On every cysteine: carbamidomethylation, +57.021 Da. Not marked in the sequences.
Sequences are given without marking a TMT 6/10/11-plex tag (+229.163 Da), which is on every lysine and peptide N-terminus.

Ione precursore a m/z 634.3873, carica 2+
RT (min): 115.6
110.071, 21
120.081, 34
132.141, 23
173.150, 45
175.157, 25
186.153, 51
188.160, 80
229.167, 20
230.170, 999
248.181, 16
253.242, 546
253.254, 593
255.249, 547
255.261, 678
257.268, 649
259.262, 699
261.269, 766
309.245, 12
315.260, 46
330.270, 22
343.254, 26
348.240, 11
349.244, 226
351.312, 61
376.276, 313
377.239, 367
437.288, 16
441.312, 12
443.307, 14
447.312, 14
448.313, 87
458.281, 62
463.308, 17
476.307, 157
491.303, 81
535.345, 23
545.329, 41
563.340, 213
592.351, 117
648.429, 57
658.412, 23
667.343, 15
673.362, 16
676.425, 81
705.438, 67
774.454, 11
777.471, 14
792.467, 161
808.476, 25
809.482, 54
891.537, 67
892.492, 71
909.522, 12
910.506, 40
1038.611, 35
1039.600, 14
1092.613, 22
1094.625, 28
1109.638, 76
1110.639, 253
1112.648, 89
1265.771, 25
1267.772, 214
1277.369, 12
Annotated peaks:
- y1 +K, 376.276
- y2 +D, 491.303
- y3 +T, 592.351
- y4 +L, 705.438
- y5 +S, 792.467
- y6 +V, 891.537
- b1 +F, 377.239
- b2 +V, 476.307
- b3 +S, 563.340
- b4 +L, 676.425
- b5 +T, 777.471
- b6 +D, 892.492
- y5-H2O, 774.454
- b3-H2O, 545.329
- b4-H2O, 658.412
- a1, 349.244
- a2, 448.313
- a3, 535.345
- a4, 648.429
- p, 1267.772
- immonium F, 120.081
- intact tag, 230.170
Putative peptide: FVSLTDK
Assignment confidence: 98%
Competing matches: none found
Modified residues: only the fixed ones
Molecular formula: C53[13C]8H100N10[15N]2O16
Theoretical neutral mass: 1266.7589 Da
Matched intensity: 37%
Neutral mass: 1266.760 Da
Stretches of unproven order: none

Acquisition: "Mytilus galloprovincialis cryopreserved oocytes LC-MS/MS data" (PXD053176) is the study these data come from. This one is from Mytilus galloprovincialis. Recorded for this sample: material: oocytes; multiplexed conditions: seawater control, DMSO 1.5 M, ethylene glycol 1.5 M, each cryoprotectant with flash freezing or monitored slow freezing; fraction: 6. The protease used was trypsin. Measured on LTQ Orbitrap Elite.